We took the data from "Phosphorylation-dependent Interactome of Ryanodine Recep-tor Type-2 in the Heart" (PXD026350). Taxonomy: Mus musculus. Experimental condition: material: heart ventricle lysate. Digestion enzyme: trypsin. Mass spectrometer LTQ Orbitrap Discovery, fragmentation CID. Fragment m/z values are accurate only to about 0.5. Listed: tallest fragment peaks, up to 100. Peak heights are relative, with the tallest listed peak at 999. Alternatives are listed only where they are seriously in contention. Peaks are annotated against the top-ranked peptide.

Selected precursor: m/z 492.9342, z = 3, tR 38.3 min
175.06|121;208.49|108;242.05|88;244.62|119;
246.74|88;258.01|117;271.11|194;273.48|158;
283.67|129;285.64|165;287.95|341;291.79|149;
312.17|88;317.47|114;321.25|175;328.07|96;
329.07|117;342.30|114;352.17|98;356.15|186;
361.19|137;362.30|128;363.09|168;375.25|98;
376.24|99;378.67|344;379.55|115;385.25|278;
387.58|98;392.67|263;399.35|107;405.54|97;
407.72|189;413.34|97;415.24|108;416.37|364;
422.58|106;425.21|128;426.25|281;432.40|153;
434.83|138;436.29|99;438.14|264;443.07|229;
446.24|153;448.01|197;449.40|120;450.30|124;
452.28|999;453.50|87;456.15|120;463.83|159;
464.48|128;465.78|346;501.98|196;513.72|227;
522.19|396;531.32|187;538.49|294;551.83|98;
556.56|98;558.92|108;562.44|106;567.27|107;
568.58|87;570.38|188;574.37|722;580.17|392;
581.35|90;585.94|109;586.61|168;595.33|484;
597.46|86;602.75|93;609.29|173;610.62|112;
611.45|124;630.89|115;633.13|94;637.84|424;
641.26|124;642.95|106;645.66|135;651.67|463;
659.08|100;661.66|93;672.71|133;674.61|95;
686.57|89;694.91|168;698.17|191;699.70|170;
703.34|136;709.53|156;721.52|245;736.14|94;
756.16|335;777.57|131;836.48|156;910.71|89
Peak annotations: 175.06 = y(1), 416.37 = y(3), 574.37 = y(5), 721.52 = y(6), 361.19 = y(6)^2, 836.48 = y(7), 570.38 = b(5), 641.26 = b(6), 321.25 = b(6)^2, 378.67 = b(7)^2, 452.28 = b(8)^2, 531.32 = b(10)^2, 595.33 = b(11)^2, 651.67 = b(12)^2, 287.95 = y(5)^2 or y(2)
Hits:
1. [+57.0215]-KSPTVADFSAQIR, probability 0.60
2. K[+57.0215]SPTVADFSAQIR, probability 0.05
Precursor neutral mass: 1475.781 Da